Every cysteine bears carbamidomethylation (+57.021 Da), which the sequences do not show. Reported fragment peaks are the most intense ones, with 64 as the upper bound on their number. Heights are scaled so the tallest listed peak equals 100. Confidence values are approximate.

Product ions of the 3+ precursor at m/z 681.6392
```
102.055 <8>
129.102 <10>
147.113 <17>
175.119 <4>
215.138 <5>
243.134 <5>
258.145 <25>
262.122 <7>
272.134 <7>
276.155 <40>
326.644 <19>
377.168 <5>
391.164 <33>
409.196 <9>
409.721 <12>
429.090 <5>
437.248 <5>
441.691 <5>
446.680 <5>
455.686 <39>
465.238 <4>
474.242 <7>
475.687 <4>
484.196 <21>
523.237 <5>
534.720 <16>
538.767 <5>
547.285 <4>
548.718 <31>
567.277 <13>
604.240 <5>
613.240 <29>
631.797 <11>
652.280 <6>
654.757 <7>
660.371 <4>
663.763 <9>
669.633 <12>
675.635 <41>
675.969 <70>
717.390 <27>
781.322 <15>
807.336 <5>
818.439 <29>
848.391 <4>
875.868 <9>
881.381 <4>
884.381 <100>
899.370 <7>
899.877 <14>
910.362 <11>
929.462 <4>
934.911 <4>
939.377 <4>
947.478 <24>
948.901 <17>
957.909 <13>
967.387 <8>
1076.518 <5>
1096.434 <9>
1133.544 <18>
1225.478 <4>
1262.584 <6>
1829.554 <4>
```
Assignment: RDHNEEEGEETGLRDEK
Confidence: near certain
Modifications: none | Calculated monoisotopic mass: 2041.8937 Da | Cleavages seen: 14 of 16 | Residues the ladder does not order: R1-D2, R14-D15
Peak annotations: 884.381 is b15(2+); 675.969 is prec-NH3(3+); 675.635 is prec-H2O(3+); 276.155 is y2; 455.686 is b7(2+); 391.164 is b6(2+); 548.718 is b9(2+); 818.439 is y7; 613.240 is b10(2+); 717.390 is y6; 258.145 is y2-H2O; 947.478 is y8; 484.196 is b8(2+); 326.644 is b5(2+); 1133.544 is y10; 948.901 is b16(2+); 147.113 is y1; 781.322 is b6; 567.277 is y10(2+); 409.721 is y7(2+); 631.797 is y11(2+); 910.362 is b7; 129.102 is y1-H2O; 409.196 is b3; 875.868 is b15-NH3(2+); 663.763 is b11(2+); 1096.434 is b9; 967.387 is b8; 102.055 is immonium E; 474.242 is y8(2+); 654.757 is b11-H2O(2+); 272.134 is b2; 262.122 is b4(2+); 652.280 is b5; 1262.584 is y11; 538.767 is y9(2+); 1076.518 is y9; 523.237 is b4; 446.680 is b7-H2O(2+); 604.240 is b10-H2O(2+); 660.371 is y5; 465.238 is y8-H2O(2+); 547.285 is y4; 929.462 is y8-H2O; 1225.478 is b10; 475.687 is b8-NH3(2+)

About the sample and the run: Source organism: Homo sapiens. Recorded for this sample: clinical group: histologically normal; time: adult; material: adrenal gland; extract: basic reversed-phase peptide fractionation; method: basic reversed-phase fractionation, LTQ Orbitrap Velos; fraction: 08. Frag. method: HCD.